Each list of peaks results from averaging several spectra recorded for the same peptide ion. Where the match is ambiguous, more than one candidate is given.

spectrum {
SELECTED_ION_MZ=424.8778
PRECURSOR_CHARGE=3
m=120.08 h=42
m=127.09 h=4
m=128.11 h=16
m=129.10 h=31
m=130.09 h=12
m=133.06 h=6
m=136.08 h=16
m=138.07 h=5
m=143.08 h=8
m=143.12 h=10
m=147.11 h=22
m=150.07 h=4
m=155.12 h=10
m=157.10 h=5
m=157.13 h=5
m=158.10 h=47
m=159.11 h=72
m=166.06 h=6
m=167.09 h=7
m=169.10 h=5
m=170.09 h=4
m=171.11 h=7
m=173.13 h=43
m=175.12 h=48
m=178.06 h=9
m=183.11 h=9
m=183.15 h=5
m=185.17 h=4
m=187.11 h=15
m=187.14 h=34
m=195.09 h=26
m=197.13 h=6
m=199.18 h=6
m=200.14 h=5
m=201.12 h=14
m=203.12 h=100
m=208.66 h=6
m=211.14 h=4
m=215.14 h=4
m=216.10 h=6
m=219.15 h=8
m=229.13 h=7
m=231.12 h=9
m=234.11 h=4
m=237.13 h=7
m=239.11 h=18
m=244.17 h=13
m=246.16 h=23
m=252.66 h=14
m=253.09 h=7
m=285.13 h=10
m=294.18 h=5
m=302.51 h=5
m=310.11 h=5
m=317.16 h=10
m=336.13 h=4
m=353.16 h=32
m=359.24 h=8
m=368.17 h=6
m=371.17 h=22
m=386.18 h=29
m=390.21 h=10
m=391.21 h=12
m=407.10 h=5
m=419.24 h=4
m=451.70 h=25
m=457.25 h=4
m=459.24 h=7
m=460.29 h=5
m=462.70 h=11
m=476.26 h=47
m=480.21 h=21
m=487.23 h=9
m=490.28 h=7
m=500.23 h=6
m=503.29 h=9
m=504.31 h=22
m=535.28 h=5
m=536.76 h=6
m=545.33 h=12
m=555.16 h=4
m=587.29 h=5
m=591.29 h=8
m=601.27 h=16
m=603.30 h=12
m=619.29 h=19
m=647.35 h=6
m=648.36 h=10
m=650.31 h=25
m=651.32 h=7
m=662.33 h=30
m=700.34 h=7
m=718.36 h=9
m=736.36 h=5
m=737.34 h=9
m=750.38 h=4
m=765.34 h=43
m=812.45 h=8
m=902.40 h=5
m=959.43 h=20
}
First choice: VTIGHDC[+57.0215]MIAR
P(correct): 0.99
Mods: carbamidomethylation on C7; Intensity explained: 23%
Assignments:
173.13,a2
175.12,y1
183.11,b2-H2O
201.12,b2
229.13,y2-NH3
237.13,y4-NH3++
246.16,y2
310.11,int. GHD
359.24,y3
407.10,int. DC[+57.0215]M
451.70,y7++
480.21,y8++
490.28,y4
536.76,y9++
650.31,y5
651.32,y5 isotope
765.34,y6
902.40,y7
959.43,y8

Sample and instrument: The origin of the sample is Escherichia coli. The spectra were recorded with HCD fragmentation.